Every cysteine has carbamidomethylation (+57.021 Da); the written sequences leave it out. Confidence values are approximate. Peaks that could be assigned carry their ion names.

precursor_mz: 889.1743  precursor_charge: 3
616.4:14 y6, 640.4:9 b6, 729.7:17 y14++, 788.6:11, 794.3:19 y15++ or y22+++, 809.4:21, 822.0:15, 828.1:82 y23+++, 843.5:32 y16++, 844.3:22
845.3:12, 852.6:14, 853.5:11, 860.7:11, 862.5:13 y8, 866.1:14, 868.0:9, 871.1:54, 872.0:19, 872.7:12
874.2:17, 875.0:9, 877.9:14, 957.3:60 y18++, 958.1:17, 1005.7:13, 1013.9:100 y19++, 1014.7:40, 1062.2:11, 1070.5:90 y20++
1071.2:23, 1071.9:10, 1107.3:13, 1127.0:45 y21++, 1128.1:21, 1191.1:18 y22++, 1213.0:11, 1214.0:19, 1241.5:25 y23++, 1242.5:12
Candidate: AITQLILNLVEGSPIKLMDGGAQKR
Reliability: 0.90
Could also be: none in contention
PTMs: none; Calculated monoisotopic mass: 2664.4997 Da; Intensity explained: 54%; Bond coverage: 10 of 24; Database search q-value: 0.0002; Order not fixed by the main ion series: A1-I2, N8-L9, V10-E11, G12-L17, M18-D19, G20-R25

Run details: Digestion was done with trypsin. Measured on LTQ Orbitrap Elite (CID). Low-resolution MS/MS; allow 0.5 m/z on fragment masses.